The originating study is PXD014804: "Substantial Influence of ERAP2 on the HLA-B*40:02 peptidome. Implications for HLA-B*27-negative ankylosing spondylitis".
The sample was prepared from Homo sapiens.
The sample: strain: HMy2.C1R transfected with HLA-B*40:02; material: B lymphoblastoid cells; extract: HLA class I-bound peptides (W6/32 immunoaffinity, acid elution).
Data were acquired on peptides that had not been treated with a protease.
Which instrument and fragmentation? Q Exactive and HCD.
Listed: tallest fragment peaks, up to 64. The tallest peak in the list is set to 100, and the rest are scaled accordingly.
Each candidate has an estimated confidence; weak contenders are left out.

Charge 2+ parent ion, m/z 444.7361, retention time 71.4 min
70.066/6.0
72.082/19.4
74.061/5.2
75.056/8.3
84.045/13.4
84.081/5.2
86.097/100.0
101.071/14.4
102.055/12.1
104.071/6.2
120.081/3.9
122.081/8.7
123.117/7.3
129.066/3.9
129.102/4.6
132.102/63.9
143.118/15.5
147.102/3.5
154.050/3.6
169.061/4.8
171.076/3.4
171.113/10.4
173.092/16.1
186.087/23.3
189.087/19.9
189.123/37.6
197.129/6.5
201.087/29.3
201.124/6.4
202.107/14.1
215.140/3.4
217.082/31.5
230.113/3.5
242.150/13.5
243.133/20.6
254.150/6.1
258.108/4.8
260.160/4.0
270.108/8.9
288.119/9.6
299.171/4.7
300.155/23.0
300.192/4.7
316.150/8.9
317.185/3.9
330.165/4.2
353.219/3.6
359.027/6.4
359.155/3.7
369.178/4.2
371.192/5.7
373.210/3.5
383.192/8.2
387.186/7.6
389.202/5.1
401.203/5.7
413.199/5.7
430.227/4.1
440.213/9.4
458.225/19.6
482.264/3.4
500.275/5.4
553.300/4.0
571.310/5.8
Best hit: AESLVAEGL (prob. 98%)
Theoretical neutral mass: 887.4600 Da
Precursor error: -2.7 ppm
Matched intensity: 62%
Backbone bonds with an ion: 7 of 8
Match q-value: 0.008
From protein: Staphylococcal nuclease domain-containing protein 1 (SND1, Q7KZF4)
Taxon: Homo sapiens
Precursor neutral mass: 887.458 Da
Fragment ions:
y1 132.102
y2 189.123
y4 389.202
b2 201.087
b3 288.119
b4 401.203
b5 500.275
b6 571.310
y2-H2O 171.113
y3-H2O 300.155
y4-H2O 371.192
b3-H2O 270.108
b4-H2O 383.192
b5-H2O 482.264
b6-H2O 553.300
a2 173.092
a4 373.210
int ES-CO 189.087
int SL 201.124
int ES 217.082
int AEG 258.108
int SLV 300.192
int ESL 330.165
V immonium 72.082
E-H2O immonium 84.045
L/I immonium 86.097
E immonium 102.055